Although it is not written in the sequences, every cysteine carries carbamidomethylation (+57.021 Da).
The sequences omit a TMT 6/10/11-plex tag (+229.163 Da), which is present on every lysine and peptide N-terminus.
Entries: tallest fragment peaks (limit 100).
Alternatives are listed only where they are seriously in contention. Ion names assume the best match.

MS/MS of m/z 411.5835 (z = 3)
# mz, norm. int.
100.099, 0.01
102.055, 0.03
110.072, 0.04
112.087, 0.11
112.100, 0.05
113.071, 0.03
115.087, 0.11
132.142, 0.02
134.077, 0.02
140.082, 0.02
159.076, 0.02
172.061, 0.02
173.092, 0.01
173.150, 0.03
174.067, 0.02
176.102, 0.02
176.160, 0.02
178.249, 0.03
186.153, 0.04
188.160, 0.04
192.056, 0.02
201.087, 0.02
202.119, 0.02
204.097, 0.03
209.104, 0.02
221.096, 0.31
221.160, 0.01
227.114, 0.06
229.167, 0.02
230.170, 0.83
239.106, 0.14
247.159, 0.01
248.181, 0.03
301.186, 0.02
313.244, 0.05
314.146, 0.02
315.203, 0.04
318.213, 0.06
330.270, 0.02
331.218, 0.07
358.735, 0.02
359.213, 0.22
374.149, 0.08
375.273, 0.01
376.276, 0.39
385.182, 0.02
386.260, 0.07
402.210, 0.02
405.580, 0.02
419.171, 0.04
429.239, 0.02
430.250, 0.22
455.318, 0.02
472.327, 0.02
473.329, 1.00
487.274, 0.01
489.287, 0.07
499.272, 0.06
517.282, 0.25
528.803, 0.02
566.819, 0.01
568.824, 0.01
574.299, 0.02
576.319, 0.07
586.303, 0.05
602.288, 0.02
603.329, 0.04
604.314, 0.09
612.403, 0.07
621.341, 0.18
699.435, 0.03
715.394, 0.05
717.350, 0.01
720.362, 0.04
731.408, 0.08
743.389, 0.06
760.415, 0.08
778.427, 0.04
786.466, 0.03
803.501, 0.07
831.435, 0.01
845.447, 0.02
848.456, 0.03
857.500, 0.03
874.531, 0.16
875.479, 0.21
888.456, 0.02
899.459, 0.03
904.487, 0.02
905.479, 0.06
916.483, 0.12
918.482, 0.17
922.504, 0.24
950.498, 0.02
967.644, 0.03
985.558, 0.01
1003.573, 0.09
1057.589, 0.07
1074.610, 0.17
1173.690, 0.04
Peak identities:
m/z 376.276: y1 +K
m/z 473.329: y2 +P
m/z 358.735: y4(2+) +SR
m/z 803.501: y5 +S
m/z 874.531: y6 +A
m/z 359.213: b1 +E
m/z 430.250: b2 +A
m/z 517.282: b3 +S
m/z 604.314: b4 +S
m/z 760.415: b5 +R
m/z 429.239: b6(2+) +P
m/z 455.318: y2-H2O
m/z 612.403: y3-NH3
m/z 699.435: y4-NH3
m/z 786.466: y5-NH3
m/z 857.500: y6-NH3
m/z 499.272: b3-H2O
m/z 586.303: b4-H2O
m/z 743.389: b5-NH3
m/z 331.218: a1
m/z 489.287: a3
m/z 576.319: a4
m/z 405.580: parent-H2O(3+)
m/z 402.210: int ASSR
m/z 102.055: imm(E)
m/z 112.087: imm(R-NH3)
m/z 230.170: tag ion
Rank 1: EASSRPK (very strong)
Modifications: only the fixed ones | Chemical formula: C47[13C]8H95N13[15N]2O16 | Calculated monoisotopic mass: 1231.7290 Da | Bonds covered: 6 of 6 | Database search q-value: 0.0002 | Order not fixed by the main ion series: none

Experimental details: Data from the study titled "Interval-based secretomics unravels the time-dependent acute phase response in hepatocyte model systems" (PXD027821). Sample source (organism): Homo sapiens. The study measures time-resolved protein secretion of the hepatocyte cell lines HepG2 and HepaRG after acute-phase stimulation with IL1b or IL6, using short serum-free collection windows over several days. It also tests ADAM and matrix metalloprotease inhibitors, such as TAPI-0, for their effect on cell surface shedding. Samples were multiplexed with TMT labels. The sample: material: secretome (cell culture supernatant). Cleaved with trypsin. Acquisition instrument: Q Exactive.